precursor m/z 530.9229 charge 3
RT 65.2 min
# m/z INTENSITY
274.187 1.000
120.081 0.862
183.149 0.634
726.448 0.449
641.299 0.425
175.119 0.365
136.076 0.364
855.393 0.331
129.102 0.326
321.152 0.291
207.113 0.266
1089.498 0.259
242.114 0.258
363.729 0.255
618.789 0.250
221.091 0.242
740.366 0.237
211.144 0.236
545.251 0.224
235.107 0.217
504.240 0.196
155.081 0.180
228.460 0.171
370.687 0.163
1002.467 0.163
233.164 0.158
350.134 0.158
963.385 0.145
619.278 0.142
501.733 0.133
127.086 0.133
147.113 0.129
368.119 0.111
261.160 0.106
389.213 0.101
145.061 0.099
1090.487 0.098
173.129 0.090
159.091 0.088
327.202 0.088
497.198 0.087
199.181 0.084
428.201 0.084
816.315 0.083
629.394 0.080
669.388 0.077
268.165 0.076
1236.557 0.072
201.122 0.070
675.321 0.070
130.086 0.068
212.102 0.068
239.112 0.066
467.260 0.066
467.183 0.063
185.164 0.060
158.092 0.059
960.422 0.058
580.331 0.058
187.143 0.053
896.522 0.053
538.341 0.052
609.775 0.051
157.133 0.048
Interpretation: SGPLFSFDVHDDVR
Match probability: 0.99
Mods: none; Formula: C71H103N19O23; Calculated monoisotopic mass: 1589.7474 Da; Backbone bonds with an ion: 12 of 13; Source protein: Protein FAM50B (FAM50B, Q9Y247); Organism: Homo sapiens; Order taken from the database: S1-G2
Identified fragments: 175.119 -> y1; 274.187 -> y2; 389.213 -> y3; 504.240 -> y4; 641.299 -> y5; 321.152 -> y5 2+; 740.366 -> y6; 370.687 -> y6 2+; 855.393 -> y7; 428.201 -> y7 2+; 1002.467 -> y8; 501.733 -> y8 2+; 1089.498 -> y9; 545.251 -> y9 2+; 1236.557 -> y10; 618.789 -> y10 2+; 675.321 -> y11 2+; 145.061 -> b2; 242.114 -> b3; 158.092 -> y1-NH3; 609.775 -> y10-H2O 2+; 127.086 -> int. GP-CO; 155.081 -> int. GP; 183.149 -> int. PL-CO; 207.113 -> int. FS-CO; 211.144 -> int. PL; 233.164 -> int. LF-CO; 235.107 -> int. FS; 261.160 -> int. LF; 268.165 -> int. GPL; 350.134 -> int. SFD; 368.119 -> int. HDD; 497.198 -> int. FSFD; 120.081 -> immonium F

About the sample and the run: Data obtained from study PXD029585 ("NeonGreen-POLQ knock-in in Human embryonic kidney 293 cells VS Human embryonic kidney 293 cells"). Sample from Homo sapiens. Recorded for this sample: strain: HEK-293T; material: nuclear extract; extract: mNeonGreen-Trap immunoprecipitation. Protease for the digest: trypsin. Instrument: Orbitrap Exploris 480, HCD.